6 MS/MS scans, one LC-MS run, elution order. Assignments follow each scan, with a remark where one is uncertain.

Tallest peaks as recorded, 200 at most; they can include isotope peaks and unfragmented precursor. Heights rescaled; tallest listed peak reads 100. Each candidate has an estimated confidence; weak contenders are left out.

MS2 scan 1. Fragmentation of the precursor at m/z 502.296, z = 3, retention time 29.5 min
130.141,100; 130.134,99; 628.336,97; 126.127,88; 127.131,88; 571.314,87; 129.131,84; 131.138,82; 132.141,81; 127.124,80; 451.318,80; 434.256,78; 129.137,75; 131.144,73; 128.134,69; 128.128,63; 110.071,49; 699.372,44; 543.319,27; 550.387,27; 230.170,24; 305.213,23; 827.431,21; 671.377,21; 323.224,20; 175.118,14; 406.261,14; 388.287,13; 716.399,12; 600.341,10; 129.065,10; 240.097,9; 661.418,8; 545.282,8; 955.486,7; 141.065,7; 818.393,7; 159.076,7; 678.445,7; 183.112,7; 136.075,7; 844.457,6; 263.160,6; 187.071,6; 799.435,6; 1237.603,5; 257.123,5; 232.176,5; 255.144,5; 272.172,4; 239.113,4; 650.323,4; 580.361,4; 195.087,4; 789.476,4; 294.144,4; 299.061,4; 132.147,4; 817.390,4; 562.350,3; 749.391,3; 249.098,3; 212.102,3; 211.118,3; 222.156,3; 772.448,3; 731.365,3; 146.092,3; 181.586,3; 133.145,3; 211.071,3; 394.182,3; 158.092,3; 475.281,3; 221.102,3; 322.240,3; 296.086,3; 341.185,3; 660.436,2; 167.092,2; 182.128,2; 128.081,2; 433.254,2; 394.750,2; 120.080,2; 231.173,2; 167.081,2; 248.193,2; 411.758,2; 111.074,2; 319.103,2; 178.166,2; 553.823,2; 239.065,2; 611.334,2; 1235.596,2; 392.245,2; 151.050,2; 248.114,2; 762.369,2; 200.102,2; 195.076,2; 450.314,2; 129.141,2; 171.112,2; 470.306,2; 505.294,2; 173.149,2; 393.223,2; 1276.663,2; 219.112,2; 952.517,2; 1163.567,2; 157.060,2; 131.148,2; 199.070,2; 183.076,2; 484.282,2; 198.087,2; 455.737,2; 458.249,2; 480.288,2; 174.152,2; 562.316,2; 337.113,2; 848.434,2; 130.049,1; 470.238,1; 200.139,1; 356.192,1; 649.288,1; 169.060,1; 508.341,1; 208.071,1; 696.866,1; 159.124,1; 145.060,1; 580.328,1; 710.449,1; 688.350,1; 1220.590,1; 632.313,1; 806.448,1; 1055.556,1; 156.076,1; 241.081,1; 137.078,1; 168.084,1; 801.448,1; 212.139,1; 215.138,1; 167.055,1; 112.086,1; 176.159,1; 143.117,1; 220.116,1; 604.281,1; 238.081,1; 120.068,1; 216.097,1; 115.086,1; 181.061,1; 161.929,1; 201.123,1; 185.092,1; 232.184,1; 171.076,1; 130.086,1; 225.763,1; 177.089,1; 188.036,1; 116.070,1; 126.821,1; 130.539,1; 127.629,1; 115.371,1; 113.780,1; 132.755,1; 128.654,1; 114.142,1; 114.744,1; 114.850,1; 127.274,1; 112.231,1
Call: no reliable match

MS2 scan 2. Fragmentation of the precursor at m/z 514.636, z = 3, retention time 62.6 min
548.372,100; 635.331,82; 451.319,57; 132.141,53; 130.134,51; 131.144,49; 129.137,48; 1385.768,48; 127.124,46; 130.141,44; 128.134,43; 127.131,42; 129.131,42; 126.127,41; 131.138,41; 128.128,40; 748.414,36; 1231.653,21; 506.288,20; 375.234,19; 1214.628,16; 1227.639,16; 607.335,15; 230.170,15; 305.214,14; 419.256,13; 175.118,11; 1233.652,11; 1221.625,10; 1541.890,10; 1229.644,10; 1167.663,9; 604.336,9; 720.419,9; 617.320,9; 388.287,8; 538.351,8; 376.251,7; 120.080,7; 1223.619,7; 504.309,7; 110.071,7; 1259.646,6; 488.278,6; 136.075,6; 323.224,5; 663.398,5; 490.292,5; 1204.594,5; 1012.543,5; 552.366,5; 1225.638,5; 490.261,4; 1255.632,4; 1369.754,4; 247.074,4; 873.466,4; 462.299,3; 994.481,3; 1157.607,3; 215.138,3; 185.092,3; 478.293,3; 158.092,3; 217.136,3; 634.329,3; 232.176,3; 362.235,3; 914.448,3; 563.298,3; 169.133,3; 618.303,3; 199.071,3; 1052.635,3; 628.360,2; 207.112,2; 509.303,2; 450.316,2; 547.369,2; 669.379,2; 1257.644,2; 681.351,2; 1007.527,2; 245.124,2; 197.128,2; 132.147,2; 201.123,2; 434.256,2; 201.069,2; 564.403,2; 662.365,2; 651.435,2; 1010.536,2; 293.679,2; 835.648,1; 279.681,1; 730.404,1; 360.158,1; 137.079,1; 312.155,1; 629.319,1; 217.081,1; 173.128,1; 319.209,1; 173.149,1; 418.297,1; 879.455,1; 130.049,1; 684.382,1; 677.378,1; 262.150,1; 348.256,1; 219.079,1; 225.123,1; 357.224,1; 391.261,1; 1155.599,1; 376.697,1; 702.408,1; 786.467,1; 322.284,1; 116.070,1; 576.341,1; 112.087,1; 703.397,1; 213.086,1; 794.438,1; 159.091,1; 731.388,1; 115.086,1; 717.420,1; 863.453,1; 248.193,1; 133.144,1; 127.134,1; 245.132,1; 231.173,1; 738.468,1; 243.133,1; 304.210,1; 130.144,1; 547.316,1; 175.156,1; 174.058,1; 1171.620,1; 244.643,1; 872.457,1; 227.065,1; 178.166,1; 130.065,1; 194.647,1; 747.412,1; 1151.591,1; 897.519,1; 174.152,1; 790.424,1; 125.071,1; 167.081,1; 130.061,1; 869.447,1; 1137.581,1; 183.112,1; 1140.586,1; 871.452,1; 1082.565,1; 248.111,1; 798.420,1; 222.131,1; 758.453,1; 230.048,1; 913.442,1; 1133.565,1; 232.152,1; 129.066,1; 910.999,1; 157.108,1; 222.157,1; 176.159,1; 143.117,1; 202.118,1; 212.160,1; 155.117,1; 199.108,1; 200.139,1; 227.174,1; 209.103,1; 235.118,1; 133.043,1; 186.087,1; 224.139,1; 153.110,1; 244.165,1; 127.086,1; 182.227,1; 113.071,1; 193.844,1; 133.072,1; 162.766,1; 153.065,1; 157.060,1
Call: (+304.21)-WK(+304.21)EDLSR
Conf.: likely
Close rivals: none in contention
Peak identities:
* 175.118 = y1
* 262.150 = y2
* 375.234 = y3
* 490.261 = y4
* 462.299 = b2++
* 1052.635 = b3
* 1167.663 = b4
* 157.108 = y1-H2O
* 158.092 = y1-NH3
* 245.124 = y2-NH3
* 357.224 = y3-H2O
* 1541.890 = prec
* 112.087 = R-NH3 immonium
* 159.091 = W immonium
* 305.214 = tag ion
* 126.127 = tag reporter
* 127.124 = tag reporter
* 127.131 = tag reporter
* 127.134 = tag reporter
* 128.128 = tag reporter
* 128.134 = tag reporter
* 129.131 = tag reporter
* 129.137 = tag reporter
* 130.134 = tag reporter
* 130.141 = tag reporter
* 130.144 = tag reporter
* 131.138 = tag reporter
* 131.144 = tag reporter
* 132.141 = tag reporter
* 132.147 = tag reporter
* 133.144 = tag reporter
Likely also present: (+304.21)-NSELMDPK(+304.21), 3+, precursor 514.62. Ions: y1 451.319, b2 506.288, y2 548.372, b3 635.331, y3 663.398, b4 748.414, y4 794.438, b5 879.455, b6 994.481

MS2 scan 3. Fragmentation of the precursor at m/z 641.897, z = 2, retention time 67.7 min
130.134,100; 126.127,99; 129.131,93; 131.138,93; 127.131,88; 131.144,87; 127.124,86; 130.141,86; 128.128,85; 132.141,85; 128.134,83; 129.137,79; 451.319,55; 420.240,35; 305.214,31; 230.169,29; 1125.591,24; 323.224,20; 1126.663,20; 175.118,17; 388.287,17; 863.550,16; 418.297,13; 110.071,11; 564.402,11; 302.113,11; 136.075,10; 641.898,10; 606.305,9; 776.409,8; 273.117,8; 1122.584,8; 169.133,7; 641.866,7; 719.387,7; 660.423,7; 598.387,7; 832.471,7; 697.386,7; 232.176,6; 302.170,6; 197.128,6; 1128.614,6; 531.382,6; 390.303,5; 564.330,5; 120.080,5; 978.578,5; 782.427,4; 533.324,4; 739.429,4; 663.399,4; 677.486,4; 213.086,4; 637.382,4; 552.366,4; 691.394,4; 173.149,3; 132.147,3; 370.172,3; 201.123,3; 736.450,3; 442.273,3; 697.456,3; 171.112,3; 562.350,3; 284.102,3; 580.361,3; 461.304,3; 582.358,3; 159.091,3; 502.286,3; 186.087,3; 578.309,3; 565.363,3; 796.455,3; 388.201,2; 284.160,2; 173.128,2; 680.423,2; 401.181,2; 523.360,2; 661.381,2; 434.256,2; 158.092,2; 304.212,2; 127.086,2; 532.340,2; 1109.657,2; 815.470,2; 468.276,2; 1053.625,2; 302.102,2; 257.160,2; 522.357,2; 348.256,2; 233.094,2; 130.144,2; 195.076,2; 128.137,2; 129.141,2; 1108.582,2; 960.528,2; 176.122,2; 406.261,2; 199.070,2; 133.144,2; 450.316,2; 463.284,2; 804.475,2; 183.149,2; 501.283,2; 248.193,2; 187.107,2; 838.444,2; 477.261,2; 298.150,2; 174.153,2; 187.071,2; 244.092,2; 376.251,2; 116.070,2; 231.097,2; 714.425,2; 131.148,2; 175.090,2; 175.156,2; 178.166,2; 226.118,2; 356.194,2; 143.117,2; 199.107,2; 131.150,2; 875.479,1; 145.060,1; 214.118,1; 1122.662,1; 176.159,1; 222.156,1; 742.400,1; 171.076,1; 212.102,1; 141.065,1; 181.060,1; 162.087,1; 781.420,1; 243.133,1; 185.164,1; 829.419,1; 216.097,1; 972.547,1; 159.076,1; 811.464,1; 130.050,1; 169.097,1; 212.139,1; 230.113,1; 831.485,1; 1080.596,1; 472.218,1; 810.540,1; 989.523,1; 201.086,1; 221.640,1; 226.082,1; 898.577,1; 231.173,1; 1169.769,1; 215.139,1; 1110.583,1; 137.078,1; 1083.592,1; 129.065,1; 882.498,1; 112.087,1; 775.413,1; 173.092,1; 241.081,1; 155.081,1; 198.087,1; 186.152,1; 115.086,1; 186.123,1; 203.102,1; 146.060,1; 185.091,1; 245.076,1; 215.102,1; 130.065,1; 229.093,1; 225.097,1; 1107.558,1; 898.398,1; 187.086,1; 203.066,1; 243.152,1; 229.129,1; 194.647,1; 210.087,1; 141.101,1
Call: no peptide assigned
Several fragments fit a peptide of similar m/z: (+304.21)-DIQDVNVEEEK(+304.21), 3+, precursor 642.68. Ions: y1 451.319, b2 533.324, y2 580.361, b3 661.381, b4 776.409, y4 838.444, b5 875.479, b6 989.523

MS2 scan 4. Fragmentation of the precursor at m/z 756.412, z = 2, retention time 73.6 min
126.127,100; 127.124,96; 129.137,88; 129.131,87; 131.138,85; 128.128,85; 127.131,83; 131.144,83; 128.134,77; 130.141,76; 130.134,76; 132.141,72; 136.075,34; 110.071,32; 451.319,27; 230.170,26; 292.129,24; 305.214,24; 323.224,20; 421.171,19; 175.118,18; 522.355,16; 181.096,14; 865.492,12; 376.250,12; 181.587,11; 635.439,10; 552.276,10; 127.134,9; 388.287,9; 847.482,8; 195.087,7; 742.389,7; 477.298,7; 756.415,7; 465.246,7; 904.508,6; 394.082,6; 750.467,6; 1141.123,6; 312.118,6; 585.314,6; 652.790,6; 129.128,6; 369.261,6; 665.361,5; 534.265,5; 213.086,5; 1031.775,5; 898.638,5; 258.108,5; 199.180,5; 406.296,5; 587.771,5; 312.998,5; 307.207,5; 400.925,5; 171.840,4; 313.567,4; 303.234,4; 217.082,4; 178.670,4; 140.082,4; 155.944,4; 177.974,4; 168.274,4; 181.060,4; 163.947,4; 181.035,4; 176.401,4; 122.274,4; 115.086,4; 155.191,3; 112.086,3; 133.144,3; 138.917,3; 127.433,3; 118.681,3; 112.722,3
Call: not identified

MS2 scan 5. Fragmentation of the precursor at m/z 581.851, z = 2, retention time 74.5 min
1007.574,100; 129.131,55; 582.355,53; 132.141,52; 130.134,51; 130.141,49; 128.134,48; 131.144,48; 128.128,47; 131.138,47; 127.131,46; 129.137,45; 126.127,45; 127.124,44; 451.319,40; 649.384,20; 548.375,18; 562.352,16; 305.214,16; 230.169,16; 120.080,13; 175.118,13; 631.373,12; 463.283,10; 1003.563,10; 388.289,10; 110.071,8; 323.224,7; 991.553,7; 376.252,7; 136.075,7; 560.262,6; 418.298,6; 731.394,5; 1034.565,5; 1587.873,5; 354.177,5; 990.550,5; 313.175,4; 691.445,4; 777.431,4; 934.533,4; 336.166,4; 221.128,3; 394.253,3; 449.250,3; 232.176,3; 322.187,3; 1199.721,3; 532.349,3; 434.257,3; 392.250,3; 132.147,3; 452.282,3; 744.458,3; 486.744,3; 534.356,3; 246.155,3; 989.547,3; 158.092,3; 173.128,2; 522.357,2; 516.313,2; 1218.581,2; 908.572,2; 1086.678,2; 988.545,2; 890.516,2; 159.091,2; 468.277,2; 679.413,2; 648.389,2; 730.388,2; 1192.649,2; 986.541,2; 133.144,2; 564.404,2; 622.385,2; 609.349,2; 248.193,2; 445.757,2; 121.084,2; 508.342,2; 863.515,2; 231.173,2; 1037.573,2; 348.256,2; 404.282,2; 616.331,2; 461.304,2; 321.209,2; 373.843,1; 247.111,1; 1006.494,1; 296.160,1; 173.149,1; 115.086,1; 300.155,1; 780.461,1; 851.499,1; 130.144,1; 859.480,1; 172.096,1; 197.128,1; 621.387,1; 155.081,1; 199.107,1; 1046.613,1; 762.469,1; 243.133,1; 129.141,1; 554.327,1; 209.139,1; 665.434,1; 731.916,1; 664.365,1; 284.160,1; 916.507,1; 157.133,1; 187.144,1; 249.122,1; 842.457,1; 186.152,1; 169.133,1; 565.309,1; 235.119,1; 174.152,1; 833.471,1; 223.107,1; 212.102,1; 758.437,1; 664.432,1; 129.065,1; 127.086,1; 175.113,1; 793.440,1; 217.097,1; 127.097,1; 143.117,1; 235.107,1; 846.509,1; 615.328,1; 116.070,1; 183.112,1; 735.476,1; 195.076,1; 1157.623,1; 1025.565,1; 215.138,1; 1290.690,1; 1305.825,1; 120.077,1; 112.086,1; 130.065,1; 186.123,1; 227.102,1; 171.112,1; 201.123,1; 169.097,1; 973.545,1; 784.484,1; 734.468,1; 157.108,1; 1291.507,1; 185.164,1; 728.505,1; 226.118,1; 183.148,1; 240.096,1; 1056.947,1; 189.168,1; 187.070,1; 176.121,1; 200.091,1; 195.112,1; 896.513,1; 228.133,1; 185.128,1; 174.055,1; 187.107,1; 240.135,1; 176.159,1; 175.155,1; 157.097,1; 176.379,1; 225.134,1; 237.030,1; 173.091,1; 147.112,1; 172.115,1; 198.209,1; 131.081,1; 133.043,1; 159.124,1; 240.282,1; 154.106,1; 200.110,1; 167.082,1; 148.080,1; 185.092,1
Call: unknown
Several fragments fit a peptide of similar m/z: (+304.21)-ASVSITFDNSDK(+304.21)K(+304.21), 4+, precursor 581.84. Ions: y1 451.319, b2 463.283, b3 562.352, b4 649.384, b5 762.469, b6 863.515, y5 1199.721

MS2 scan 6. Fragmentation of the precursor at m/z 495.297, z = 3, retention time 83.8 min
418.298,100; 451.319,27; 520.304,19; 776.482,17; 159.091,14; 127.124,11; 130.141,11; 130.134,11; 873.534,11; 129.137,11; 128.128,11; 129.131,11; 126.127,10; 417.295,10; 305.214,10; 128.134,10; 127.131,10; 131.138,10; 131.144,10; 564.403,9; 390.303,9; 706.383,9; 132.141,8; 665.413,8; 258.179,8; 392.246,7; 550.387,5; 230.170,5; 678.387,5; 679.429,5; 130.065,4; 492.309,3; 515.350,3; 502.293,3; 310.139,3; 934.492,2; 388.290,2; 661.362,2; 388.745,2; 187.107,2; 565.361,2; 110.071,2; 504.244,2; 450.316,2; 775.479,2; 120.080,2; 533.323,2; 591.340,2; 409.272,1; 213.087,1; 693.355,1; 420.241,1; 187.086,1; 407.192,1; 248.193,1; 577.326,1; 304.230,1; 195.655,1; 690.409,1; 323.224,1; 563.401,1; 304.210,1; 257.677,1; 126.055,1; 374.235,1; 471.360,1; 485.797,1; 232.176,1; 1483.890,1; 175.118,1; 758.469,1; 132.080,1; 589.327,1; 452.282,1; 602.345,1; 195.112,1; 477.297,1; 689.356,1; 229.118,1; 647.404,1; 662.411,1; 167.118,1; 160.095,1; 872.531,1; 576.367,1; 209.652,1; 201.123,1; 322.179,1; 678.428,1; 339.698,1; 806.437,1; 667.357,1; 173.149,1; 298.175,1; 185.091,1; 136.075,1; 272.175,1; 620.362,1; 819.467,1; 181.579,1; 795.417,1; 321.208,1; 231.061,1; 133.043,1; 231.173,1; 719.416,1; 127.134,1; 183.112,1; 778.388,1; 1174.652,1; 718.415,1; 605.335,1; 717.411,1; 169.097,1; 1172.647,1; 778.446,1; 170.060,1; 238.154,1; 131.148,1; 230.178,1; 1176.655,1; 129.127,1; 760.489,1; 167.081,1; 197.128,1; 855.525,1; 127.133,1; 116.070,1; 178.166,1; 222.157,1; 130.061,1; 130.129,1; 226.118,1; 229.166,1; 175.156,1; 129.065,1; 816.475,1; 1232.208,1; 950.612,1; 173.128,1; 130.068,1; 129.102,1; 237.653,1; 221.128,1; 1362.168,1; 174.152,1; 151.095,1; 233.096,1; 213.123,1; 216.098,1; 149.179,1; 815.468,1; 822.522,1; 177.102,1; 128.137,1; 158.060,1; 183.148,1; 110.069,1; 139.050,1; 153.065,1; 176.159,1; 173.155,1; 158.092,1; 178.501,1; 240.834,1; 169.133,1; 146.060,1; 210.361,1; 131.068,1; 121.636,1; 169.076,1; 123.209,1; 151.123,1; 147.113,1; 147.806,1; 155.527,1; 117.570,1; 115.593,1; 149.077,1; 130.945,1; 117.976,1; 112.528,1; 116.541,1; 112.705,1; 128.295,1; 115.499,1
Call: unidentified

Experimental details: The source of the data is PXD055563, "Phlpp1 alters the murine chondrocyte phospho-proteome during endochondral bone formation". Sample species: Mus musculus. The study asks whether the phosphatases Phlpp1 and Phlpp2 regulate endochondral ossification and how their loss changes chondrocyte signaling. Chondrocytes from wild type, Phlpp1-/-, Phlpp2-/- and Phlpp1/2 double knockout mice were profiled by TMTpro-multiplexed total and phospho-proteomics, alongside transcriptomics. Recorded for this sample: material: chondrocytes; extract: total protein (unenriched); fraction: 11. The protease here was trypsin. Spectra were acquired on Orbitrap Fusion Lumos.